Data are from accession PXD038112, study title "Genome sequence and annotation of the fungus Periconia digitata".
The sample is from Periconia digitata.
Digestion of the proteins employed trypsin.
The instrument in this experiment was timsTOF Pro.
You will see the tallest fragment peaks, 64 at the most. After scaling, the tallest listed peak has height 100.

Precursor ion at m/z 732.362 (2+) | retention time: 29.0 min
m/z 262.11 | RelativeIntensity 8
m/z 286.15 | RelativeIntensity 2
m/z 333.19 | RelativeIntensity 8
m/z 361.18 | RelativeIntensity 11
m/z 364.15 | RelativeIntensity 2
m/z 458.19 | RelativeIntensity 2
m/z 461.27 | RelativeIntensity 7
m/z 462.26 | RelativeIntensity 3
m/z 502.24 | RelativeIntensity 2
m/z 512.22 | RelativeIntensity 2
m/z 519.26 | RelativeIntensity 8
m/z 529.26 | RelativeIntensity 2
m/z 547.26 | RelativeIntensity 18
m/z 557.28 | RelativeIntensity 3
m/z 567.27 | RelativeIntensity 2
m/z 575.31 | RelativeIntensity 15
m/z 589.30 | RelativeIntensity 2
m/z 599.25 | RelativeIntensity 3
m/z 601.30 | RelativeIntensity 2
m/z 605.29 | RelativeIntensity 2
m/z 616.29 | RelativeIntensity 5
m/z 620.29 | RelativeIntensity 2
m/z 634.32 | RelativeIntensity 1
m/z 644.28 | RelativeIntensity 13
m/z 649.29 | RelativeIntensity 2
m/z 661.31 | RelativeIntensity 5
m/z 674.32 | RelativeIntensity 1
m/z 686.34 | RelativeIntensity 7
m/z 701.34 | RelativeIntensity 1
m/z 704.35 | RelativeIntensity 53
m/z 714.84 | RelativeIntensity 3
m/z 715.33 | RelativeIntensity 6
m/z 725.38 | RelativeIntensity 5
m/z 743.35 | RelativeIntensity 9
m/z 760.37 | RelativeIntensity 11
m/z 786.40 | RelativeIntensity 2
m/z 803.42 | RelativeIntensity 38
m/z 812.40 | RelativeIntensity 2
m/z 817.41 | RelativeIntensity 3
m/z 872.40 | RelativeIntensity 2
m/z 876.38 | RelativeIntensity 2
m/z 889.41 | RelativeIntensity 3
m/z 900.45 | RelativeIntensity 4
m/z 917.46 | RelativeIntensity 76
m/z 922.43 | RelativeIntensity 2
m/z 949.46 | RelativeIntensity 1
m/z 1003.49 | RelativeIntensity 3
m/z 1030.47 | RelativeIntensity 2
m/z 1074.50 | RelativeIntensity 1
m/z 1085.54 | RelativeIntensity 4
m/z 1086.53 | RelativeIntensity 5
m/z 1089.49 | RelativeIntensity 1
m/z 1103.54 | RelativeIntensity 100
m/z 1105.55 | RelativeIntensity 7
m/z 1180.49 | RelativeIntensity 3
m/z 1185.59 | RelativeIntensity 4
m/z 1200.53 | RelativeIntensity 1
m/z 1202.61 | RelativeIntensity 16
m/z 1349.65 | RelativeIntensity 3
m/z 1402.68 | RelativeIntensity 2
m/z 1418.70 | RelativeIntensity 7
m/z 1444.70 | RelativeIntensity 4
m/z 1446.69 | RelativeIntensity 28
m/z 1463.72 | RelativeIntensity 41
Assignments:
- 461.27: y5
- 575.31: y6
- 704.35: y7
- 803.42: y8
- 917.46: y9
- 1103.54: y10
- 1202.61: y11
- 262.11: b3
- 361.18: b4
- 547.26: b5
- 661.31: b6
- 760.37: b7
- 889.41: b8
- 686.34: y7-H2O
- 786.40: y8-NH3
- 1085.54: y10-H2O
- 1086.53: y10-NH3
- 1185.59: y11-NH3
- 644.28: b6-NH3
- 743.35: b7-NH3
- 872.40: b8-NH3
- 1200.53: b12-H2O
- 333.19: a4
- 1463.72: precursor
- 286.15: int. VW
Best match: GGFVWNVENGGTVK - 0.99
Modifications: none; Chemical formula: C66H98N18O20; Monoisotopic mass: 1462.7205 Da; Matched intensity: 77%; From protein: Phosphatidylserine decarboxylase proenzyme 1, mitochondrial (PSD1, A0A9W4UL96); Taxon: Periconia digitata; Measured neutral mass: 1462.709 Da; Order taken from the database: G1-F3, G10-K14